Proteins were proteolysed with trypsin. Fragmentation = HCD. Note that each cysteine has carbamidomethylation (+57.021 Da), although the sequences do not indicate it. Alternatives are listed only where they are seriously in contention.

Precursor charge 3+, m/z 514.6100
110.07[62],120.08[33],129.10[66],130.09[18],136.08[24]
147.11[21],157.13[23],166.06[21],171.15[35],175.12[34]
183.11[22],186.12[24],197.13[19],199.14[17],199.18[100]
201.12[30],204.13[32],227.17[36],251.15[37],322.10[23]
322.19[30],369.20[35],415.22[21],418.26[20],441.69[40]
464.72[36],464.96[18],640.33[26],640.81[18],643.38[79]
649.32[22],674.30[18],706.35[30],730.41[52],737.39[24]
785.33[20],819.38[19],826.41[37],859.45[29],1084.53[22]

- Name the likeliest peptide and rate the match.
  {"LLSGPSQESPQTLGK": 0.99}

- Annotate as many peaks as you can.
  a2 = 199.18 | y6 = 643.38 | y1-18 = 129.10 | y7 = 730.41 | b2 = 227.17 | y2 = 204.13 | y14-17^2 = 706.35 | y6^2 = 322.19 | y4-17^2 = 201.12 | y8 = 859.45 | y2-18 = 186.12 | y13-18^2 = 649.32 | y1 = 147.11 | y4 = 418.26 | y1-17 = 130.09